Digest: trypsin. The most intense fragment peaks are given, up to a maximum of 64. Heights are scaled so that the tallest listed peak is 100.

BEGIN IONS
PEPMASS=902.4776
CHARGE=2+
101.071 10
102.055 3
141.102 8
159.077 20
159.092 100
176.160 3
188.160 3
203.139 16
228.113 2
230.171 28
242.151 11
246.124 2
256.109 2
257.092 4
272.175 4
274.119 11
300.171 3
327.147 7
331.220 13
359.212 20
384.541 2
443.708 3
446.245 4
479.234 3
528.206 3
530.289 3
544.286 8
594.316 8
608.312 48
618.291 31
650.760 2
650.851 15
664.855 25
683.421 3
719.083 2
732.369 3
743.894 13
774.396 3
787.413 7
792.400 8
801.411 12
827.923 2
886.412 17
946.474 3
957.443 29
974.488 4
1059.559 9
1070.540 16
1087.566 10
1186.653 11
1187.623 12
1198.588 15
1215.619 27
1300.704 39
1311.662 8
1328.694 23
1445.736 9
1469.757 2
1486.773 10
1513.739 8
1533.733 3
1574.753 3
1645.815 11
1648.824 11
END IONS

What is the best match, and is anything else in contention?
[+229.1629]-ESGDREALQLWSAL
How sure: high

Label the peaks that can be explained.
  159.092 imm. W
  608.312 b9(2+)
  1300.704 a10
  618.291 b4
  957.443 b7-17
  230.171 cleaved tag
  1215.619 b9
  664.855 b10(2+)
  1328.694 b10
  159.077 internal SA
  359.212 b1
  886.412 b6-17
  1070.540 b8-17
  203.139 y2
  1198.588 b9-17
  331.220 a1
  801.411 b12(2+)
  1187.623 a9
  242.151 internal LQ
  1186.653 y10
  274.119 internal WS
  1087.566 b8
  101.071 imm. Q
  1059.559 a8
  1445.736 y13
  544.286 b8(2+)
  792.400 b12-18(2+)
  1311.662 b10-17
  272.175 internal LW-28
  446.245 b2
  974.488 b7
  946.474 a7
  300.171 internal LW
  102.055 imm. E
  774.396 b5
  479.234 b7-17(2+)
  246.124 internal WS-28
  256.109 internal WS-18
  827.923 b13-18(2+)

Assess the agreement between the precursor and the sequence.
Computed m/z 902.4756, giving +2.3 ppm error.

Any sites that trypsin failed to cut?
n = 1; after R5.

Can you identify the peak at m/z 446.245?
m/z 446.245 is due to b2, that is, the first 2 residues (ES), charge 1+.